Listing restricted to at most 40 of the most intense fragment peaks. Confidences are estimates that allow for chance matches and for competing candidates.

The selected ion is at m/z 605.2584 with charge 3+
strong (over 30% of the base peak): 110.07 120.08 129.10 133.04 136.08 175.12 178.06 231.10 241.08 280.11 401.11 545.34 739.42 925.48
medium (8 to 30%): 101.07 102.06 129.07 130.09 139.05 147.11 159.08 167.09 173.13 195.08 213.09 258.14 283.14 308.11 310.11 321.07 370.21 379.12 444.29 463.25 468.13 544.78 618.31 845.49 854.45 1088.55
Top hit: EEC(+57.02)C(+57.02)FYADH(+57.02)TGLVR, possible; EEC(+57.02)C(+57.02)FYADH(+57.02)TGIVR, possible
Measured neutral mass: 1812.753 Da
Peak assignments (top candidate):
C(cam) immonium	133.04
F immonium	120.08
y5	545.34
Y immonium	136.08
y1	175.12
y6	739.42
y8	925.48
b2-H2O	241.08
C(+57.02)F-CO internal	280.11
H immonium	110.07
a2	231.10
b3-H2O	401.11
y4	444.29
y9^2+	544.78
y7	854.45
C(+57.02)C(+57.02) internal	321.07
a1	102.06
y9	1088.55
C(+57.02)F internal	308.11
y8^2+	463.25
y6^2+	370.21
C(+57.02)C(+57.02)F internal	468.13
TG internal	159.08
y10^2+	618.31

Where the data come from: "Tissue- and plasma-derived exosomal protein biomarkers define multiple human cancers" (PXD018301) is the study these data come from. Species listed for the study: Homo sapiens and Mus musculus. The study profiles the proteome of exosomes and exomeres from cancer cell lines, tissue explants, plasma and other bodily fluids to find pan-exosome markers and cancer-specific exosomal protein biomarkers. Experimental condition: strain: Pan02 (pancreatic cancer cell line); material: exosomes from cell culture supernatant; extract: sequential ultracentrifugation, tryptic digest. Digestion enzyme: trypsin. Fragmentation mode: HCD.